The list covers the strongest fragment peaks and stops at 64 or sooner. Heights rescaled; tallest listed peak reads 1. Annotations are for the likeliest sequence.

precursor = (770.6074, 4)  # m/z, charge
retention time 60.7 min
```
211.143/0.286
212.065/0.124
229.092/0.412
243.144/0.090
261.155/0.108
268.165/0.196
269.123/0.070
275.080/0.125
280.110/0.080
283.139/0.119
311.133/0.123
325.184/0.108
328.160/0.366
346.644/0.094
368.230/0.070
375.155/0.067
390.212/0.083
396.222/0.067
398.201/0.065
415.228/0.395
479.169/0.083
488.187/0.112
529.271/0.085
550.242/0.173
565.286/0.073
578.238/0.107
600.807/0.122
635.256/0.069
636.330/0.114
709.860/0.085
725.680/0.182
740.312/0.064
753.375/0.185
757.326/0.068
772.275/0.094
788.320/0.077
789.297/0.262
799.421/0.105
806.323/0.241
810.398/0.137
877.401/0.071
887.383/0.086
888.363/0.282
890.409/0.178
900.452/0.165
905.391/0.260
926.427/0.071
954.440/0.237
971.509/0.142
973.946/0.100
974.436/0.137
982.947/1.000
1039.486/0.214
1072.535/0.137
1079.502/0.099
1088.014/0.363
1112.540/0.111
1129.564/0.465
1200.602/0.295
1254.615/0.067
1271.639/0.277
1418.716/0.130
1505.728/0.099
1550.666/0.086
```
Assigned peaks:
| m/z | ion |
|---|---|
| 211.143 | int. PI |
| 212.065 | b(2)-NH3 |
| 229.092 | b(2) |
| 243.144 | y(2)-H2O |
| 261.155 | y(2) |
| 268.165 | int. PIG |
| 269.123 | int. NPG |
| 275.080 | int. C(+57.02)N |
| 311.133 | b(3)-NH3 |
| 325.184 | int. PIGG |
| 328.160 | b(3) |
| 396.222 | int. PIGGA |
| 398.201 | y(4)-NH3 |
| 415.228 | y(4) |
| 488.187 | b(4) |
| 529.271 | y(5) |
| 565.286 | y(11)++ |
| 600.807 | y(12)++ |
| 635.256 | b(5) |
| 636.330 | y(13)++ |
| 709.860 | y(14)++ |
| 725.680 | y(22)+++ |
| 753.375 | y(15)++ |
| 788.320 | b(8)-H2O |
| 789.297 | b(8)-NH3 |
| 799.421 | y(7) |
| 806.323 | b(8) |
| 810.398 | y(16)++ |
| 877.401 | a(9) |
| 887.383 | b(9)-H2O |
| 888.363 | b(9)-NH3 |
| 890.409 | y(17)++ |
| 900.452 | y(8) |
| 905.391 | b(9) |
| 954.440 | y(19)++ |
| 971.509 | y(9) |
| 973.946 | y(20)-H2O++ |
| 974.436 | y(20)-NH3++ |
| 982.947 | y(20)++ |
| 1039.486 | y(21)++ |
| 1072.535 | y(10) |
| 1079.502 | y(22)-NH3++ |
| 1088.014 | y(22)++ |
| 1112.540 | y(11)-NH3 |
| 1129.564 | y(11) |
| 1200.602 | y(12) |
| 1254.615 | y(13)-NH3 |
| 1271.639 | y(13) |
| 1418.716 | y(14) |
| 1505.728 | y(15) |
Candidate: NNVC(+57.02)FGGGVPIGGAC(+57.02)NSFAAGTATNRNPGNK (prob. 99%)
Modifications: carbamidomethylation on C4 and carbamidomethylation on C15 | Chemical formula: C127H199N43O43S2 | Theoretical neutral mass: 3078.4148 Da | Share of listed intensity explained: 88% | Cleavages seen: 23 of 30 | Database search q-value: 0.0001 | From protein: Alginate export domain-containing protein (NITMOv2_4425, A0A0K2GIM6) | Species: Nitrospira moscoviensis | Residues whose order the peaks leave open: G13-A14, N25-R26, P28-G29, N30-K31

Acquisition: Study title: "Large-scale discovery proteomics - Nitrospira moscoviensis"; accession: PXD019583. The biological material was derived from Nitrospira moscoviensis. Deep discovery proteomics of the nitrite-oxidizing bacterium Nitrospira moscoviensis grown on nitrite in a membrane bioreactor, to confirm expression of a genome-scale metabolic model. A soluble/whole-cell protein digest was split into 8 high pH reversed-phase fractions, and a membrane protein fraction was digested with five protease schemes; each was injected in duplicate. Sample conditions: run type: fraction series; strain: M-1; genome: NZ_CP011801.1; material: cells; medium: NOB mineral salts medium with nitrite; setting: membrane bioreactor, steady state; extract: soluble protein fraction, high pH reversed-phase fractionated; fraction: high pH fraction 7. Digest: trypsin. Spectra were acquired on Q Exactive.